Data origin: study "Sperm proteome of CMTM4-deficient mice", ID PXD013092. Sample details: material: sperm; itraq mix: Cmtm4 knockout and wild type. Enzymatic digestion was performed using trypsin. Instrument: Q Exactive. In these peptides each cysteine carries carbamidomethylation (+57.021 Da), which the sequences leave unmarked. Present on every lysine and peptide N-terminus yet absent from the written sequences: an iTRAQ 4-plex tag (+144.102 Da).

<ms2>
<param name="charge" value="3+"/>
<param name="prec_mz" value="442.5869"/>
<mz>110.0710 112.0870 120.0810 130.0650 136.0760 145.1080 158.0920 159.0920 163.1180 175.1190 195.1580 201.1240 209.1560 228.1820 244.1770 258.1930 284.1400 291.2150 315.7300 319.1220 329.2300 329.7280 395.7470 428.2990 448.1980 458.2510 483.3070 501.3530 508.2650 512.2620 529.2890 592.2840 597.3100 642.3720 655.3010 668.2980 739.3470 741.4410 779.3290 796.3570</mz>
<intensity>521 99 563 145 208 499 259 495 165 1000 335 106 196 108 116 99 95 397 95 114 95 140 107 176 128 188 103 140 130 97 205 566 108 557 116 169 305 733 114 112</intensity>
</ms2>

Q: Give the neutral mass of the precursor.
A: In daltons, 1324.739, from (m/z − 1.00728) × 3.

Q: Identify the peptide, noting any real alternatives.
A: KIQCWFR
Confidence: 90%
Could also be: n/a

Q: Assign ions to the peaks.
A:
175.1190	y1
508.2650	y3
668.2980	y4
796.3570	y5
209.1560	b1 2+
329.7280	b3 2+
158.0920	y1-NH3
779.3290	y5-NH3
112.0870	immonium R-NH3
120.0810	immonium F
159.0920	immonium W
145.1080	cleaved tag

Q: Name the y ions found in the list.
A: y1, y3, y4 and y5.